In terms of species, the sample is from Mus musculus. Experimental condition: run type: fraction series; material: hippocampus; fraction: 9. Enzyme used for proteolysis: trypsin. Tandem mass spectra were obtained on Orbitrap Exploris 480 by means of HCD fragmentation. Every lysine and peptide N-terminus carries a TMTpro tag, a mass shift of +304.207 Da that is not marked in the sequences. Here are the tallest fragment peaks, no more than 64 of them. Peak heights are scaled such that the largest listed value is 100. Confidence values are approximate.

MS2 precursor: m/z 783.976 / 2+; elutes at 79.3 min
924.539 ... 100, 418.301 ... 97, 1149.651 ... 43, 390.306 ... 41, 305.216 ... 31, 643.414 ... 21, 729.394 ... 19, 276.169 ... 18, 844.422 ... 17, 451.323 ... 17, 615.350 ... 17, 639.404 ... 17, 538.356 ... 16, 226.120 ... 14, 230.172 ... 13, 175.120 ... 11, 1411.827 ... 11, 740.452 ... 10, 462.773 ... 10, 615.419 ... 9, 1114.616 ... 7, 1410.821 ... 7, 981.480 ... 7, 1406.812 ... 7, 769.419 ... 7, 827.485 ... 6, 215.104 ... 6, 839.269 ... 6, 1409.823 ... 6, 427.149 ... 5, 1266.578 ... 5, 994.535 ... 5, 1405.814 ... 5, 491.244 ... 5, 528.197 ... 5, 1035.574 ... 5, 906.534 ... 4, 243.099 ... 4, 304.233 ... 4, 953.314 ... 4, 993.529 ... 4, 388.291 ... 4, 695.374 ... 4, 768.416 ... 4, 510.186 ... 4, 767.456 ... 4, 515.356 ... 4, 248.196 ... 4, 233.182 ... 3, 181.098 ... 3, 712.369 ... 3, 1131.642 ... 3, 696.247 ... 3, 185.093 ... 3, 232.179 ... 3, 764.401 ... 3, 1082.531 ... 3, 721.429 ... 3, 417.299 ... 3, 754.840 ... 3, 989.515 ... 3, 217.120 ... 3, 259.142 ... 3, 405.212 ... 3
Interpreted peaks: y6 = 924.539 | b1 = 418.301 | y8 = 1149.651 | a1 = 390.306 | intact tag = 305.216 | b3 = 643.414 | y1 = 451.323 | y3 = 639.404 | y2 = 538.356 | internal PQ = 226.120 | y4 = 740.452 | y6^2+ = 462.773 | a3 = 615.419 | y7-NH3 = 1035.574 | y6-H2O = 906.534 | b2 = 515.356 | y8-H2O = 1131.642 | internal PS = 185.093
Best hit: LPQPSTTSK
Chance of being right: 0.99
Competing matches: nothing close
Calculated mass: 1565.9274 Da; Bonds covered: 7 of 8; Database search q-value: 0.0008; From protein: Zinc finger C2HC domain-containing protein 1A (Zc2hc1a, Q8BJH1); Residues: 189-197